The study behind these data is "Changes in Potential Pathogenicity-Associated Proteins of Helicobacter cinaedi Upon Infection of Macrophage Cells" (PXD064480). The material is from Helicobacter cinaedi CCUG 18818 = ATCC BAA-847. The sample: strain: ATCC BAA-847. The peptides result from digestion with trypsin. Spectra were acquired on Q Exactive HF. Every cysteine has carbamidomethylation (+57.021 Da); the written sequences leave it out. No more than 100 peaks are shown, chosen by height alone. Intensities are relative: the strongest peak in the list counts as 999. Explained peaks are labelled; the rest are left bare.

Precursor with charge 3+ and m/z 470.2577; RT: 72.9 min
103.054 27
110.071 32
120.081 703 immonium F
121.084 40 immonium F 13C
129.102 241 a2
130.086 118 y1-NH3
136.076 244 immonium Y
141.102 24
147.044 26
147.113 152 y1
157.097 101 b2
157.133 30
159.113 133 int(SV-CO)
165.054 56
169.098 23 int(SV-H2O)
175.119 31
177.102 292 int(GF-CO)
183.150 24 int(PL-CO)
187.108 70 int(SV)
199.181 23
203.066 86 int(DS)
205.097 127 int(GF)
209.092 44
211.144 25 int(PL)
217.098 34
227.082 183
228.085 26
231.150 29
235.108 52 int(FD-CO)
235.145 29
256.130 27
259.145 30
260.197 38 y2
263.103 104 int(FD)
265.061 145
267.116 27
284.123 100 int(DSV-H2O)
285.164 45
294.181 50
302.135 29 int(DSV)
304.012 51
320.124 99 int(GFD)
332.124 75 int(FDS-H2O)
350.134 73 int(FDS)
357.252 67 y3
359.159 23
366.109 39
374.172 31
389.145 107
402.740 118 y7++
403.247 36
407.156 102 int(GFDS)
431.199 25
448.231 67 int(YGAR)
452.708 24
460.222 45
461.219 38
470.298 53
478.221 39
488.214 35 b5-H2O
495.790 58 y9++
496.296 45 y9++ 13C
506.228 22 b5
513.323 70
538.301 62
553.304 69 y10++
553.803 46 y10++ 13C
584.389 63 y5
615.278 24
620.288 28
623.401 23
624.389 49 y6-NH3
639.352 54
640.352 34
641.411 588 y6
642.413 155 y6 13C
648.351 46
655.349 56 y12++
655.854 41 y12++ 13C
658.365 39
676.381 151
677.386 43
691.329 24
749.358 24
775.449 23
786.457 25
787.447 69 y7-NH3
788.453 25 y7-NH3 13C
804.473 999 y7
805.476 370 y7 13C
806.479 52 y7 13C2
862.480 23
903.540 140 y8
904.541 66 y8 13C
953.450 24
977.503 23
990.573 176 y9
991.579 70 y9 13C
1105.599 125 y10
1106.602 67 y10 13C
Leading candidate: VGFDSVYGARPLK
ID confidence: high
Modifications: none; Theoretical neutral mass: 1407.7510 Da; Bonds covered: 11 of 12; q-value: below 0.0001; Protein match: Chaperone protein ClpB (clpA, A0AAI8MLV8); Residues the ladder does not order: A9-R10